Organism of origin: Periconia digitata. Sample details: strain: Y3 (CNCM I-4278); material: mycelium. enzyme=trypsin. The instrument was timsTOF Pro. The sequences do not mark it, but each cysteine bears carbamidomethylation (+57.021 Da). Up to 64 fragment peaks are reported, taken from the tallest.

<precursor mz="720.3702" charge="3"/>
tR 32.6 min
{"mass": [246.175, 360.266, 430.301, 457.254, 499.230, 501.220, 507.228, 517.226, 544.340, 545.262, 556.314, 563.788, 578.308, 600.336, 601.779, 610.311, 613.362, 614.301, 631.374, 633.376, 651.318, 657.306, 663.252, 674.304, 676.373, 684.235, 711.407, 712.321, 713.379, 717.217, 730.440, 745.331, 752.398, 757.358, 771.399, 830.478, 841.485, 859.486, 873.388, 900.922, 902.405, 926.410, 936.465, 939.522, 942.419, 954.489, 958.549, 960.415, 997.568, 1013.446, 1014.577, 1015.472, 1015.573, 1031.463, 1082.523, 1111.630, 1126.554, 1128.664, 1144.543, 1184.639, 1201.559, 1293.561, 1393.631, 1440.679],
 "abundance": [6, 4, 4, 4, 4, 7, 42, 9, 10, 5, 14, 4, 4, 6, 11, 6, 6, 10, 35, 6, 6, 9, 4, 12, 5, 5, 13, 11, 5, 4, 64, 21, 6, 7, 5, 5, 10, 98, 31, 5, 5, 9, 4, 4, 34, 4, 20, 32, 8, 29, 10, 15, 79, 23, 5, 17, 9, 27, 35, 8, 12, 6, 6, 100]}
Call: IGGSTEEAQSAIGVEVSNALVK 0.99
Elemental formula: C91H155N25O35 | Matched intensity: 61% | Cleavages seen: 13 of 21 | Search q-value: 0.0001 | Order not shown by the fragments: I1-E6, A19-K22
Peaks accounted for: {"430.30": "y4", "544.34": "y5", "545.26": "b6", "556.31": "y11-NH3++", "613.36": "y6-H2O", "631.37": "y6", "674.30": "b7", "730.44": "y7", "745.33": "b8", "841.49": "y8-H2O", "859.49": "y8", "873.39": "b9", "942.42": "b10-H2O", "958.55": "y9", "960.42": "b10", "997.57": "y10-H2O", "1013.45": "b11-H2O", "1015.57": "y10", "1031.46": "b11", "1111.63": "y11-NH3", "1128.66": "y11", "1144.54": "b12", "1201.56": "b13"}